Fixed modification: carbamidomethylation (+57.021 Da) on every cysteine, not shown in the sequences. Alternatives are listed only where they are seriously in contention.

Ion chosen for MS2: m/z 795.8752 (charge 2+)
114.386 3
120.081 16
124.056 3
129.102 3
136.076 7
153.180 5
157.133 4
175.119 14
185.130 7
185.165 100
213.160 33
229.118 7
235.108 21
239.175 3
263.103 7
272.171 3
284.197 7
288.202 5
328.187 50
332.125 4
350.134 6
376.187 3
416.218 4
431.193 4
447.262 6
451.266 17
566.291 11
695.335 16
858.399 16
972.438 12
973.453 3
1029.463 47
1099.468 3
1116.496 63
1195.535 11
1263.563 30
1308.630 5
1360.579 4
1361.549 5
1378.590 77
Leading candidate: VIDFSGNYEDYLR - 0.99
Formula: C72H103N17O24
Monoisotopic mass: 1589.7362 Da
Mass error: -0.2 ppm
Backbone bonds with an ion: 11 of 12
Protein: Probable ATP-binding protein YbiT (ybiT, P0A9U5)
Location: 513-525
Taxon: Escherichia coli
Measured neutral mass: 1589.736 Da
Order taken from the database: V1-I2
Annotation:
114.386 3 n/a
120.081 16 Imm-F
124.056 3 n/a
129.102 3 n/a
136.076 7 Imm-Y
153.180 5 n/a
157.133 4 n/a
175.119 14 y1
185.130 7 n/a
185.165 100 a2
213.160 33 b2
229.118 7 int(ID)
235.108 21 int(FS)
239.175 3 n/a
263.103 7 int(DF)
272.171 3 n/a
284.197 7 n/a
288.202 5 y2
328.187 50 b3
332.125 4 int(DFS-H2O)
350.134 6 int(DFS)
376.187 3 int(IDF)
416.218 4 n/a
431.193 4 n/a
447.262 6 n/a
451.266 17 y3
566.291 11 y4
695.335 16 y5
858.399 16 y6
972.438 12 y7
973.453 3 n/a
1029.463 47 y8
1099.468 3 y9-NH3
1116.496 63 y9
1195.535 11 n/a
1263.563 30 y10
1308.630 5 n/a
1360.579 4 y11-H2O
1361.549 5 n/a
1378.590 77 y11

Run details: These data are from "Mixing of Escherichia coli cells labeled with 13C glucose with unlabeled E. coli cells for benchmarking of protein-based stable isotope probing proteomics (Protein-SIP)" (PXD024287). Taxon: Escherichia coli. Benchmark for protein-based stable isotope probing (Protein-SIP) algorithms. Escherichia coli was grown to near-complete labeling on M9 glucose in which 1% or 10% of the glucose was single-carbon (13C2) or fully labeled (13C1-6) 13C glucose, in triplicate cultures. Labeled cells were then mixed with unlabeled cells at fixed ratios (50% to 99% unlabeled) to test quantification of partial labeling. Experimental condition: strain: K-12; material: cell pellet; medium: M9 minimal medium with glucose. Enzyme used for proteolysis: trypsin. MS/MS on Q Exactive Plus, fragmentation by HCD.